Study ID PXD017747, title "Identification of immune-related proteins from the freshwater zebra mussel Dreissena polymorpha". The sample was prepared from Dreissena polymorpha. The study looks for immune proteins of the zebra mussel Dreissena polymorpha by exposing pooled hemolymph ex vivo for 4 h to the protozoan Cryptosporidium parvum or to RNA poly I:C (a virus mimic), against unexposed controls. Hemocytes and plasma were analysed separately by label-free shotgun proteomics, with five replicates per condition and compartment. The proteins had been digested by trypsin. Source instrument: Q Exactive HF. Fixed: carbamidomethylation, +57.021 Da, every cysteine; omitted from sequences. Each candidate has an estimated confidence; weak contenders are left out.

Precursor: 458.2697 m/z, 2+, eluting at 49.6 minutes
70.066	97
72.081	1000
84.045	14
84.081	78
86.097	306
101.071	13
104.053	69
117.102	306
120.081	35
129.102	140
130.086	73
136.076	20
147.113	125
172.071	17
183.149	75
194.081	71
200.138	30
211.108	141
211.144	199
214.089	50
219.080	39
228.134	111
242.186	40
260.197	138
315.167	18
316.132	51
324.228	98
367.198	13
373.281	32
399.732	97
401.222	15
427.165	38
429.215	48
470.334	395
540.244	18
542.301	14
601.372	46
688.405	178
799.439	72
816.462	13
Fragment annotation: 147.113 -> y(1) +K; 260.197 -> y(2) +L; 373.281 -> y(3) +L; 470.334 -> y(4) +P; 601.372 -> y(5) +M; 688.405 -> y(6) +S; 816.462 -> y(7) +Q; 228.134 -> b(2) +VQ; 315.167 -> b(3) +S; 129.102 -> y(1)-H2O; 130.086 -> y(1)-NH3; 242.186 -> y(2)-H2O; 799.439 -> y(7)-NH3; 399.732 -> y(7)-H2O++; 211.108 -> b(2)-NH3; 200.138 -> a(2); 183.149 -> int. PL-CO; 211.144 -> int. PL; 219.080 -> int. SM; 316.132 -> int. SMP; 324.228 -> int. PLL; 429.215 -> int. SMPL; 70.066 -> immonium P; 72.081 -> immonium V; 84.045 -> immonium Q-NH3; 84.081 -> immonium K-NH3; 86.097 -> immonium L/I; 101.071 -> immonium Q; 104.053 -> immonium M
Call: VQSMPLLK
How sure: 0.99
Mods: none; Formula: C41H74N10O11S; Calculated mass: 914.5259 Da; Bond coverage: 7 of 7; Organism: Dreissena polymorpha; Measured neutral mass: 914.525 Da; Residues the ladder does not order: none